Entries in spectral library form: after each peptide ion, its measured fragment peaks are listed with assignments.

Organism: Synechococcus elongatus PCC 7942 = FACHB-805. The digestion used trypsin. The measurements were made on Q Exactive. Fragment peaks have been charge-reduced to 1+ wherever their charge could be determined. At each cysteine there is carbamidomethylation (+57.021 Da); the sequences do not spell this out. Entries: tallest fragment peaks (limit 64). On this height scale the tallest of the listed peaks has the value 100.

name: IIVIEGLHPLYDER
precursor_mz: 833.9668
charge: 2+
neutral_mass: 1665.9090
peak_mz: [110.072,116.071,120.081,129.102,130.086,136.076,141.102,146.060,147.113,163.112,169.097,174.055,175.119,185.165,199.181,211.144,213.160,216.098,227.175,228.134,235.118,243.133,279.097,281.222,287.136,300.155,304.162,308.171,326.243,329.184,342.202,356.217,385.244,394.305,399.223,411.331,413.237,419.192,439.329,455.285,484.315,489.235,512.310,526.324,582.252,597.398,621.368,625.391,649.366,695.336,738.478,762.458,792.388,847.538,875.527,911.447,929.448,1042.536,1099.552,1228.593,1341.678,1363.764,1364.755,1440.746]
h: [18,3,4,5,4,13,3,3,4,3,3,3,20,15,56,3,14,3,100,3,3,6,5,3,3,6,95,4,60,3,6,3,3,3,7,3,8,4,3,3,3,3,13,3,3,3,3,17,3,3,4,3,87,3,7,3,45,8,42,42,28,4,5,17]
assignment: ["Imm-H",null,null,null,null,"Imm-Y",null,null,null,null,null,null,"y1+","internal-IV-CO","a2+","internal-PL","internal-IV",null,"b2+",null,"internal-HP","internal-IE","internal-YD",null,"y2-NH3+","internal-IEG","y2+","internal-GLH","b3+",null,"internal-VIE",null,null,null,"internal-VIEG","a4+","internal-IEGL","y3+","b4+","internal-IVIE",null,"internal-PLYD",null,null,"y4+","a6+",null,"b6+",null,"y5+","b7+",null,"y6+","a8+","b8+",null,"y7+","y8+","y9+","y10+","y11+","b12+",null,"y12+"]
Certainty: fairly confident, 90%